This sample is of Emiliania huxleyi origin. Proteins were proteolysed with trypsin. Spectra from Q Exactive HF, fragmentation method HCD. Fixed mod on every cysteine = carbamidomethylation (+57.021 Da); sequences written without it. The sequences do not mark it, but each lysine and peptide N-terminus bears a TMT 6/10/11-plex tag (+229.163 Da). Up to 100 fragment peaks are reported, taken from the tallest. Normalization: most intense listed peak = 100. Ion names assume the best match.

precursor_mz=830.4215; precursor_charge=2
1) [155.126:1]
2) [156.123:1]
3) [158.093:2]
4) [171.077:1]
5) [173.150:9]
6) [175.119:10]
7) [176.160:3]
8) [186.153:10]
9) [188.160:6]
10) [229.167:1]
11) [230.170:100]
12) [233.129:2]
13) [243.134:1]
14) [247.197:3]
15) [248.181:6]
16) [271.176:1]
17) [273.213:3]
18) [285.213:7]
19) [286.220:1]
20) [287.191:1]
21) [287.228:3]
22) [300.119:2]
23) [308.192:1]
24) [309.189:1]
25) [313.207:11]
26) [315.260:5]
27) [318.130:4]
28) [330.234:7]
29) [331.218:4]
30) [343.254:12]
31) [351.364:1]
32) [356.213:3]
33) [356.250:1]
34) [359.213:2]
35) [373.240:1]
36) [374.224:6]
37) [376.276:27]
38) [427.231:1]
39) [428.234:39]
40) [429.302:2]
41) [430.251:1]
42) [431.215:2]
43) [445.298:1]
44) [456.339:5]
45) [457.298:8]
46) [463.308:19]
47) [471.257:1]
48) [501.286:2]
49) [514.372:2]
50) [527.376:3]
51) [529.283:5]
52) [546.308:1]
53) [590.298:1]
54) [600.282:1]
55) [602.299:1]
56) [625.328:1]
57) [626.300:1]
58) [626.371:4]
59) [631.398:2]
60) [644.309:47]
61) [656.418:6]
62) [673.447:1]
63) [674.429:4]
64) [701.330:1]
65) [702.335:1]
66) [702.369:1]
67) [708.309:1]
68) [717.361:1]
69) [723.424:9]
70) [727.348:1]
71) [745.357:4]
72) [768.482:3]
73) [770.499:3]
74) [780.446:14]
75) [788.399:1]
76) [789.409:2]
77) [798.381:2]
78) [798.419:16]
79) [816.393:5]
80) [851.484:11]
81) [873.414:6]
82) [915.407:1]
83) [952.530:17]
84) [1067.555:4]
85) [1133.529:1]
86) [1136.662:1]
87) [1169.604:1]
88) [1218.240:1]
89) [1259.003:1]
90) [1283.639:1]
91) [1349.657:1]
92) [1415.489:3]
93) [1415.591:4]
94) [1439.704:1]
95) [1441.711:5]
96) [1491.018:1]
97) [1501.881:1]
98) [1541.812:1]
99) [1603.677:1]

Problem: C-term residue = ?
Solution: Lysine, i.e. K.

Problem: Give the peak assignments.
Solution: y1 = 376.276; y2 = 463.308; y3 = 626.371; y4 = 723.424; y5 = 780.446; y6 = 851.484; y7 = 952.530; y8 = 1067.555; y10 = 1283.639; b4 = 708.309; y2-H2O = 445.298; b2-CH4SO = 428.234; b3-CH4SO = 529.283; b4-CH4SO = 644.309; b5-CH4SO = 745.357; b6-CH4SO = 816.393; b7-CH4SO = 873.414; b9-CH4SO = 1133.529; parent-CH4SO++ = 798.419; cleaved tag = 230.170

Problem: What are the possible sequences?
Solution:
1. M(ox)DTDTAGPYSK [0.99]